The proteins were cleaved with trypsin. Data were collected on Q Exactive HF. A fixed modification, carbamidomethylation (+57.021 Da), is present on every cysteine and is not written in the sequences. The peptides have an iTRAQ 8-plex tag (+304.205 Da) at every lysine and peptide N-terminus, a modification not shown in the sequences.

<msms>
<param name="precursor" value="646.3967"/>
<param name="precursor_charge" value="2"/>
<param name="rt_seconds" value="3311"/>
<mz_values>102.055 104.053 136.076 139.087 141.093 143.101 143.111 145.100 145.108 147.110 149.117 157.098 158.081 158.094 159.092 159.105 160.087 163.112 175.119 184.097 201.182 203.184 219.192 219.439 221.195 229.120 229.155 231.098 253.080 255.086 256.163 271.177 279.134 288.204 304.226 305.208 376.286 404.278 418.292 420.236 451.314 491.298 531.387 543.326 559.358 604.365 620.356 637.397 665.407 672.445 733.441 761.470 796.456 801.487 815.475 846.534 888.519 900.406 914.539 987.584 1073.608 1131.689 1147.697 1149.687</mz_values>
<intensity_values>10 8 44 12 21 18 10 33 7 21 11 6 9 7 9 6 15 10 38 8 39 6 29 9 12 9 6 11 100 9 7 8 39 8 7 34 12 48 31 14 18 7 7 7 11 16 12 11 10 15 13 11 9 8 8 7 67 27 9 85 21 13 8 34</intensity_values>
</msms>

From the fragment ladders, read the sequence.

In neutral form, the 2+ precursor at m/z 646.3967 has a mass of 1290.779 Da.

y series, read from the C-terminus, beginning at water plus a proton (19.018):
y1 175.119: +156.101 = R
y2 288.204: +113.085 = L/I
y(n) 559.358: +271.154 = unidentified residues
y(n) 672.445: +113.087 = L/I
y(n) 801.487: +129.042 = E
y(n) 888.519: +87.032 = S
What is left from the last y ion to MH+: 403.27 = V with the terminal +304.21

Start at 1.007 (a proton) and follow the b series from the N-terminus:
b1 404.278: +403.271 = V with the terminal +304.21
b3 620.356: +216.078 = a gap, perhaps D + T, or E + S
b4 733.441: +113.085 = L/I
b5 846.534: +113.093 = L/I

Across the two ladders, b 846.534 to the complement of y 288.204: 158.06 = a gap, perhaps A + S, or G + T

Result: VSELL<158.06>LR, incomplete where a mass is shown. I and L are not distinguished.

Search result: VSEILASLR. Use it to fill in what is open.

- AS: calculated 158.069, observed 158.06
Its calculated mass is 1290.781 Da, and the precursor gives 1290.779.

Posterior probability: 99%
Peaks accounted for: 888.519: y_8 | 404.278: b_1 | 175.119: y_1 | 672.445: y_6 | 733.441: b_4 | 376.286: a_1 | 620.356: b_3 | 637.397: precursor-H2O++ | 559.358: y_5 | 102.055: imm(E) | 801.487: y_7 | 288.204: y_2 | 271.177: y_2-NH3 | 158.094: y_1-NH3 | 846.534: b_5